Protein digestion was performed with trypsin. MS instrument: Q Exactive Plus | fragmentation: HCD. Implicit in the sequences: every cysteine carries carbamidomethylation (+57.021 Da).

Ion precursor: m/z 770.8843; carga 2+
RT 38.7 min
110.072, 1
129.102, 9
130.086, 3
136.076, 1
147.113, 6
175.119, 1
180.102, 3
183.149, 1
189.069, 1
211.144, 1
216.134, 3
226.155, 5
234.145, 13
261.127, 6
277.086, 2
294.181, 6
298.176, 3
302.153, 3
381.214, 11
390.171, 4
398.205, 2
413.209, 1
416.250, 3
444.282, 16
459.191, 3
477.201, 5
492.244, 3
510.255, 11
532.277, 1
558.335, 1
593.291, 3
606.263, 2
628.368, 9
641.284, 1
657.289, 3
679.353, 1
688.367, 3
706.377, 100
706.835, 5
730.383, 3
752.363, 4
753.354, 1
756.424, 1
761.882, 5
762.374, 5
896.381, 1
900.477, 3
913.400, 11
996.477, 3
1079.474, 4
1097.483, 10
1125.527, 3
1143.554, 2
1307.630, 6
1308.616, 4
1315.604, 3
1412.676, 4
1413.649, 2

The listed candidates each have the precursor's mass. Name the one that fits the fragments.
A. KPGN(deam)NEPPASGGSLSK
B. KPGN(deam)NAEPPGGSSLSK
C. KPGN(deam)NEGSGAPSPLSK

Result: C, KPGN(deam)NEGSGAPSPLSK.

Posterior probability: 0.95
Fragment annotation:
129.102: y1-18
130.086: y1-17
147.113: y1
216.134: y2-18
226.155: b2
234.145: y2
298.176: internal-SPL
398.205: b4
444.282: y4
628.368: y6
641.284: b6
706.835: y15^2
756.424: y8
761.882: precursor-18^2
762.374: precursor-17^2
896.381: b10-17
900.477: y10
913.400: b10
1079.474: b12-18
1097.483: b12
1143.554: y12
1307.630: b14
1315.604: y14
1412.676: y15